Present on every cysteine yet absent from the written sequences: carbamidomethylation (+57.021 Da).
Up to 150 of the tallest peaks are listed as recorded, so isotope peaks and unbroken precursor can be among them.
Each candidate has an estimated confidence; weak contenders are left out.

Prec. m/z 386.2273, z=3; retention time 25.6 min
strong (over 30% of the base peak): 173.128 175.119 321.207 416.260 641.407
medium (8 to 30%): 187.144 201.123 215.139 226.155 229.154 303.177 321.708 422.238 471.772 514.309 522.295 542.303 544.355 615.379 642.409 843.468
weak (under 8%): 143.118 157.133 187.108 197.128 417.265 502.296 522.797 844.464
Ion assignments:
173.128,TV-CO internal
175.119,y1
187.108,VS internal
187.144,a2
197.128,b2-H2O
201.123,TV internal
215.139,b2
226.155,PK internal
303.177,y3
321.207,y6^2
321.708,y6^2+i
416.260,y4
417.265,y4+i
422.238,y8^2
471.772,y9^2
522.295,y10^2
522.797,y10^2+i
544.355,y5
641.407,y6
642.409,y6+i
843.468,y8
844.464,y8+i
Top hit: ITVSDPKLAGR (0.99)
Mods: none; Formula: C50H89N15O16; Monoisotopic mass: 1155.6612 Da; Mass error: -1.0 ppm; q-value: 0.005

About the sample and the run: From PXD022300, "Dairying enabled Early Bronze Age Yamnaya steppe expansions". Recorded for this sample: organism: Homo sapiens; material: dental calculus (ancient). The enzyme used for digestion was trypsin. The mass spectrometer used for acquisition was Q Exactive HF.